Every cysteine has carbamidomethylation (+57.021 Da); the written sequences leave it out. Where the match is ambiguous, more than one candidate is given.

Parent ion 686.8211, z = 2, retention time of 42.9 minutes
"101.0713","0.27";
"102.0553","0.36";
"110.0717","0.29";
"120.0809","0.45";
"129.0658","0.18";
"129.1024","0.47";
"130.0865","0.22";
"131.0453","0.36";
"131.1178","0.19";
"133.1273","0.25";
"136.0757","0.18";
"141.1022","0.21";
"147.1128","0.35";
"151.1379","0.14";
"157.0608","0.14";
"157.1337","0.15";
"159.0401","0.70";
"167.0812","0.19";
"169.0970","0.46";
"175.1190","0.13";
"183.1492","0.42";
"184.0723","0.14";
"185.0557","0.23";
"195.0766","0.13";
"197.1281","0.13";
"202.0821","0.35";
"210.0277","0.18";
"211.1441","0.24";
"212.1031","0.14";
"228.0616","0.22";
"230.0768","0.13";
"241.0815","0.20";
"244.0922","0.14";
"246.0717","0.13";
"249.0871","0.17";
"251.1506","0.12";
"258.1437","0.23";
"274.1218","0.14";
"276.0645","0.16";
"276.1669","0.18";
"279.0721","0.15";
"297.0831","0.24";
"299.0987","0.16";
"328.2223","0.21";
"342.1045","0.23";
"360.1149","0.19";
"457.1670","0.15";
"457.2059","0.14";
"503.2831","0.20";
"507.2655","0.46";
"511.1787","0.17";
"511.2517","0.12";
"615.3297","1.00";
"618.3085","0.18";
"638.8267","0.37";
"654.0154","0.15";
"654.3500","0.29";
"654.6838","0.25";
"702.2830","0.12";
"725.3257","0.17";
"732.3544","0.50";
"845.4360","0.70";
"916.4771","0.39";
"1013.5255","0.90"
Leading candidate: (carb)-N(deam)SNPALNDNLEK
Confidence: 99%
Mass error: +0.7 ppm
Protein: Chloride intracellular channel protein 1 (CLIC1, O00299)
Protein positions: 120-131
Species: Homo sapiens
Observed mass: 1371.628 Da
Order not fixed by the main ion series: N9-E11
Fragment ions:
E immonium	102.0553
y1-H2O	129.1024
y1-NH3	130.0865
a1	131.0453
y1	147.1128
b1	159.0401
b2-H2O	228.0616
b2	246.0717
y2-H2O	258.1437
b3-H2O	342.1045
b3	360.1149
b4	457.1670
int. LNDN	457.2059
y4	503.2831
y9++	507.2655
b5-NH3	511.1787
int. PALND	511.2517
y5	618.3085
y6	732.3544
y7	845.4360
y8	916.4771
y9	1013.5255

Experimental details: This sample is of Homo sapiens origin. The enzyme used for digestion was trypsin. Fragmented by HCD.